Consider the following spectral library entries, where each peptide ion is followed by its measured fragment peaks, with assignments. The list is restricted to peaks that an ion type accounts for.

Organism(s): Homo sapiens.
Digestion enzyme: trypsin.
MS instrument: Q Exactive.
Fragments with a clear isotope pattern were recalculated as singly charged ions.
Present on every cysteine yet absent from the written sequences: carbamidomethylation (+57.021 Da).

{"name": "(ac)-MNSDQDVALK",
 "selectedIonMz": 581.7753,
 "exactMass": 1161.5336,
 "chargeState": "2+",
 "msms": [[147.114, 1000, "y1"], [129.103, 883, "y1-H2O"], [146.064, 601, "a1"], [130.087, 553, "y1-NH3"], [260.198, 353, "y2"], [331.236, 353, "y3"], [174.060, 298, "b1"], [788.428, 198, "y7"], [875.455, 165, "y8"], [430.305, 156, "y4"], [260.104, 126, "a2"], [673.387, 120, "y6"]]}
Certainty: 99%